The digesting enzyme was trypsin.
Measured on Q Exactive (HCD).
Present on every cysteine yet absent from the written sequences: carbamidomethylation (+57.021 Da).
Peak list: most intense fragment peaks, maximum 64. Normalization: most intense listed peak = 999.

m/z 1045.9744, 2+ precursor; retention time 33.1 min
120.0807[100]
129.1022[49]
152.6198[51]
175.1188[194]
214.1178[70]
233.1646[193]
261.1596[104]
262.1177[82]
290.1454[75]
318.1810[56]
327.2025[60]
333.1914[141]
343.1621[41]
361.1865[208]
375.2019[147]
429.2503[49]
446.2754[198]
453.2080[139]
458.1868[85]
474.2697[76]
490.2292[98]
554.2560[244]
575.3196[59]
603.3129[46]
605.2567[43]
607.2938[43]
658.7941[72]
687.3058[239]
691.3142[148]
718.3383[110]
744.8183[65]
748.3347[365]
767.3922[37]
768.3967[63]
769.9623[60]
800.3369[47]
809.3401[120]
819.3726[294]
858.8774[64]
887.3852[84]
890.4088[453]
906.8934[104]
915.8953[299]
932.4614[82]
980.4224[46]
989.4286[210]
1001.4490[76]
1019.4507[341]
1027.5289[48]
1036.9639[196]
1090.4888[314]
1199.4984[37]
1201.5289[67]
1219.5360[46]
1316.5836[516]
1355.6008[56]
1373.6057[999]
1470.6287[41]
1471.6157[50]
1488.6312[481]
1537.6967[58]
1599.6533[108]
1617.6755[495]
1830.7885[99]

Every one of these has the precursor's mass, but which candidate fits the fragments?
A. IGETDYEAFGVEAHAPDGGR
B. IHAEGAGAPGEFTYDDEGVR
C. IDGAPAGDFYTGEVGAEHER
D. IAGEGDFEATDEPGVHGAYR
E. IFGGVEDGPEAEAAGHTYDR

Answer: E
Counting the matched b and y ions gives 2 for A, 2 for B, 3 for C, 3 for D and 33 for E.

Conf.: 0.99
Assigned peaks:
| m/z | ion |
|---|---|
| 120.0807 | Imm-F |
| 175.1188 | y1 |
| 214.1178 | internal GGV |
| 233.1646 | a2 |
| 261.1596 | b2 |
| 262.1177 | internal FGG |
| 290.1454 | y2 |
| 318.1810 | b3 |
| 343.1621 | internal GGVE |
| 361.1865 | internal FGGV |
| 375.2019 | b4 |
| 446.2754 | a5 |
| 453.2080 | y3 |
| 474.2697 | b5 |
| 554.2560 | y4 |
| 575.3196 | a6 |
| 603.3129 | b6 |
| 658.7941 | y12^2 |
| 687.3058 | y13^2 |
| 691.3142 | y5 |
| 718.3383 | b7 |
| 744.8183 | y14^2 |
| 748.3347 | y6 |
| 800.3369 | y15-18^2 |
| 809.3401 | y15^2 |
| 819.3726 | y7 |
| 858.8774 | y16^2 |
| 887.3852 | y17^2 |
| 890.4088 | y8 |
| 906.8934 | y18-18^2 |
| 915.8953 | y18^2 |
| 980.4224 | y19-18^2 |
| 989.4286 | y19^2 |
| 1001.4490 | b10 |
| 1019.4507 | y9 |
| 1036.9639 | precursor-18^2 |
| 1090.4888 | y10 |
| 1201.5289 | b12 |
| 1219.5360 | y11 |
| 1316.5836 | y12 |
| 1355.6008 | y13-18 |
| 1373.6057 | y13 |
| 1470.6287 | y14-18 |
| 1471.6157 | y14-17 |
| 1488.6312 | y14 |
| 1537.6967 | b16 |
| 1599.6533 | y15-18 |
| 1617.6755 | y15 |
| 1830.7885 | y18 |